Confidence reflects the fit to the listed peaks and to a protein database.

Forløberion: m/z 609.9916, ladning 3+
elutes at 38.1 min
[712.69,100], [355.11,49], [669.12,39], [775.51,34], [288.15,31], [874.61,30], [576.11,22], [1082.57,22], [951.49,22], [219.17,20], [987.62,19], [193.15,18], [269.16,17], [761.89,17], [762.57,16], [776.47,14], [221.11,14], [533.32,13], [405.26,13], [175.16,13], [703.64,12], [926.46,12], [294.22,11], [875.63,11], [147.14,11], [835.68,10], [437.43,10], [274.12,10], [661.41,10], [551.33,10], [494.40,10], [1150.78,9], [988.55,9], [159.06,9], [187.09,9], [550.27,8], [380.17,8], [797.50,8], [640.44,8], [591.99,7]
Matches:
1) GTFVSGEYLVNKKTER	0.99
Modifications: none
Formula: C81H130N22O26
Precursor mass error: +0.2 ppm
Share of listed intensity explained: 61%
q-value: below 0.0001
Measured neutral mass: 1826.953 Da
Order not shown by the fragments: G1-T2, V4-S5, K13-E15
Fragment annotation: b2 159.06, y1 175.16, b3-H2O 288.15, y3 or b4 405.26, y8++ 494.40, y4 533.32, y9++ 576.11, y10++ 640.44, y5 661.41, y11++ 669.12, b13-H2O++ or y12-H2O++ 703.64, y12++ or b13++ 712.69, y13++ 761.89, y6 775.51, y6 isotope 776.47, y14++ 835.68, y7 874.61, y7 isotope 875.63, y8 987.62, y8 isotope 988.55, y9 1150.78

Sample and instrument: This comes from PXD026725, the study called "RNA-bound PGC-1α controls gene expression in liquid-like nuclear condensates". Organism: Mus musculus. The study asks how the C-terminal domain of the transcriptional coactivator PGC-1α binds RNA and assembles protein complexes in muscle cells. Recombinant His-tagged PGC-1α CTD was used to pull down interacting proteins from C2C12 myotube nuclear extracts, with or without RNase treatment, against no-bait controls; TMT proteomics was also performed. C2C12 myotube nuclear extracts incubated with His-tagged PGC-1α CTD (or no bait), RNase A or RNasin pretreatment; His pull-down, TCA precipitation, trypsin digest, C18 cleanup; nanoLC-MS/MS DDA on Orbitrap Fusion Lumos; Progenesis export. Digest: trypsin. The fragment scans are low resolution (about ±0.5 m/z).